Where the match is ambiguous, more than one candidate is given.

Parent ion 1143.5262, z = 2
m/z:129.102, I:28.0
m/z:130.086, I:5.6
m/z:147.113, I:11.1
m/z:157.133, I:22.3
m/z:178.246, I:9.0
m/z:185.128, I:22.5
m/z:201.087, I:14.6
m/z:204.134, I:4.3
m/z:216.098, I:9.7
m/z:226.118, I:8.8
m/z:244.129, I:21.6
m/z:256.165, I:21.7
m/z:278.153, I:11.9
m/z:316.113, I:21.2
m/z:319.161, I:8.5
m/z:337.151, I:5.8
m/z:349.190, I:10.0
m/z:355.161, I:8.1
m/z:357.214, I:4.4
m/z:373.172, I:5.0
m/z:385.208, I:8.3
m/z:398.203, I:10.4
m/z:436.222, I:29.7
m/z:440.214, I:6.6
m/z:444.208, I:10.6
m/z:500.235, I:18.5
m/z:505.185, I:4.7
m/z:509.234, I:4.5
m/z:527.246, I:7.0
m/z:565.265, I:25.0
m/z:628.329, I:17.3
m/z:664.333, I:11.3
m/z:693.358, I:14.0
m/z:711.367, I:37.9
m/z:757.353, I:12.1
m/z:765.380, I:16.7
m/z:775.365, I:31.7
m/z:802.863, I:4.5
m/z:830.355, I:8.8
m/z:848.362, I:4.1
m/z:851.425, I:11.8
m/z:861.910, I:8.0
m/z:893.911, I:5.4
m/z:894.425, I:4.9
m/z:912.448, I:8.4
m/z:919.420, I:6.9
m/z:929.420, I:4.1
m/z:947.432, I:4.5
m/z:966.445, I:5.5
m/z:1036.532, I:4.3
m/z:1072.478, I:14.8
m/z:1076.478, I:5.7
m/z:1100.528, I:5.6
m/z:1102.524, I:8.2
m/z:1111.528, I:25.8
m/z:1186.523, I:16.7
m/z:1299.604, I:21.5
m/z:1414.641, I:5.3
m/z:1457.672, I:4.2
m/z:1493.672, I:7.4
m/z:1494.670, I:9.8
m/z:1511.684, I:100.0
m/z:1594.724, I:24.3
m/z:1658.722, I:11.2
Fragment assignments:
y1: 147.113
y2: 278.153
y3: 349.190
y4: 436.222
y5: 565.265
y6: 664.333
y7: 765.380
y8: 912.448
y9: 1072.478
y10: 1186.523
y11: 1299.604
y12: 1414.641
y13: 1511.684
y14: 1658.722
y15++: 893.911
b2: 185.128
b3: 256.165
b4: 385.208
b5: 500.235
b6: 628.329
b7: 775.365
b10: 1100.528
y1-H2O: 129.102
y1-NH3: 130.086
y13-H2O: 1493.672
y13-NH3: 1494.670
y14-CH4SO: 1594.724
y15-CH4SO++: 861.910
b7-CH4SO: 711.367
b7-H2O: 757.353
b10-CH4SO: 1036.532
b13-CH4SO: 1457.672
b14-H2O++: 802.863
a2: 157.133
a4: 357.214
prec-CH4SO++: 1111.528
int. AE: 201.087
int. DK: 244.129
int. AED: 316.113
int. EDK-H2O: 355.161
int. EDK: 373.172
int. PDLN: 440.214
int. AEDK: 444.208
Match: AIAEDKM(+15.99)PDLNC(+57.02)FTVESAMK
Confidence in the match: secure, 99%
Mods: oxidation on M7 and carbamidomethylation on C12
Calculated monoisotopic mass: 2285.0378 Da
Mass error: +0.0 ppm
Explained intensity: 82%
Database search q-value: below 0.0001
Protein match: Large ribosomal subunit protein uL11 (rplK, A0A0H5B2V0)
Protein positions: 107-126
Organism: Prevotella intermedia
Neutral mass: 2285.038 Da
Residues whose order the peaks leave open: A1-I2

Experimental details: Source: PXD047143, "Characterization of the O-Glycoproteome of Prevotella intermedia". The material is from Prevotella intermedia ATCC 25611 = DSM 20706. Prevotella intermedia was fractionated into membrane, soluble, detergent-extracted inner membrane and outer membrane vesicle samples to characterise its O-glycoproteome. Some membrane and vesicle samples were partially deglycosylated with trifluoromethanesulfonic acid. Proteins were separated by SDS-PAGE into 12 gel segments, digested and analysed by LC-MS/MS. Experimental condition: strain: ATCC 25611. Protease for the digest: trypsin. Acquisition was done on Orbitrap Fusion Lumos.